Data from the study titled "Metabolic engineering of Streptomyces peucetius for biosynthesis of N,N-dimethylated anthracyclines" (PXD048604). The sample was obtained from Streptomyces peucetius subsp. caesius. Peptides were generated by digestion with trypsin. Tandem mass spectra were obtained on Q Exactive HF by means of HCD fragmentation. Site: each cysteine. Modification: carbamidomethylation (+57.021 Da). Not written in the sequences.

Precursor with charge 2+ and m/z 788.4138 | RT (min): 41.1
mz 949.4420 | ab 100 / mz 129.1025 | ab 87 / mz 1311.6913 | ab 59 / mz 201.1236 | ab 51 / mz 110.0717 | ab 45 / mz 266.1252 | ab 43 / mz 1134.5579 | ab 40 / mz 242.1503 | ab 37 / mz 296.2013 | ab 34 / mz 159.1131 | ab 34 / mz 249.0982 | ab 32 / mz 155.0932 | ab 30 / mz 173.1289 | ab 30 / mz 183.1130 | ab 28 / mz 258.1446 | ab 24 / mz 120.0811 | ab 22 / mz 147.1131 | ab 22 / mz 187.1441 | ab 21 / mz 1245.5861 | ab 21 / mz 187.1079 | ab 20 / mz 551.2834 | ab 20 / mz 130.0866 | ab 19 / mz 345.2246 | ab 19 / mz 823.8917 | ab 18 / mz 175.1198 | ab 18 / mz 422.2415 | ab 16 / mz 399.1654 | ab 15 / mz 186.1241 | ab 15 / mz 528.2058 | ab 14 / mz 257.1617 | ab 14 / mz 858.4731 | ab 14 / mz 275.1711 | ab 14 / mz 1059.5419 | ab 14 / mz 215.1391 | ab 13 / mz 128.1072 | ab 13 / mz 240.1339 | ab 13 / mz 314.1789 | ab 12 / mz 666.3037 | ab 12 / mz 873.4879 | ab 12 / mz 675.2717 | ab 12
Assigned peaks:
y1: 147.11
y2: 275.17
y3: 422.24
y4: 551.28
y5: 666.30
y7: 949.44
y9: 1134.56
b2: 201.12
y1-H2O: 129.10
y1-NH3: 130.09
y2-H2O: 257.16
y2-NH3: 258.14
y10-NH3: 1245.59
b2-H2O: 183.11
a2: 173.13
internal GK: 186.12
internal TI-CO: 187.14
internal TI: 215.14
internal IQ: 242.15
internal PWD: 399.17
internal PWDE: 528.21
imm. F: 120.08
Proposed sequence: VTIQGKPWDEFQK 99%
Monoisotopic mass: 1574.8093 Da; Precursor mass error: +2.4 ppm; Protein: ABC transporter substrate-binding protein (OGH68_05380, A0ABY6I5C6); Protein's organism: Streptomyces peucetius; Order taken from the database: V1-T2, I3-Q4, G5-K6, P7-W8